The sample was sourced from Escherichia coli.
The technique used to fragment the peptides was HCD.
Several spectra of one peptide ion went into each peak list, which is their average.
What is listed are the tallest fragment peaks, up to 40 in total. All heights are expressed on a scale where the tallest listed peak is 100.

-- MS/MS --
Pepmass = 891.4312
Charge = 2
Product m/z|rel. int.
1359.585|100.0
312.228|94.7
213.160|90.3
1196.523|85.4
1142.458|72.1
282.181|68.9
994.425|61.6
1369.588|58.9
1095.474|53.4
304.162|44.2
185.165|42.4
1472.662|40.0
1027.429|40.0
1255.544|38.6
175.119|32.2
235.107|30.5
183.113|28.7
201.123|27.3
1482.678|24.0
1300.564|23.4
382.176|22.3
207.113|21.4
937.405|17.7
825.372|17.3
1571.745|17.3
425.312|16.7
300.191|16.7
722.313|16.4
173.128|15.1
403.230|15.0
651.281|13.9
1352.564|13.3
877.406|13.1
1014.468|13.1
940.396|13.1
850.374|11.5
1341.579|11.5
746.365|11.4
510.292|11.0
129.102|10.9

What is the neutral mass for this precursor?
Using (m/z − 1.00728) × 2, the mass is 1780.848 Da.

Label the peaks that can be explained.
y9 = 1142.458, b3-H2O = 282.181, y11 = 1369.588, y8 = 1027.429, y10 = 1255.544, y1 = 175.119, b2-H2O = 183.113, b2 = 201.123, y12 = 1482.678, y6 = 825.372, b3 = 300.191, a2 = 173.128, y11-NH3 = 1352.564, y7 = 940.396, b5-NH3 = 510.292

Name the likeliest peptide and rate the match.
VTVLNLDSDEEQTYR (confidence 99%)

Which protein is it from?
Transcription elongation factor GreA (greA, P0A6W5), residues 92 to 106.

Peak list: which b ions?
b2 and b3.

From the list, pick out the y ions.
y1, y6, y7, y8, y9, y10, y11 and y12.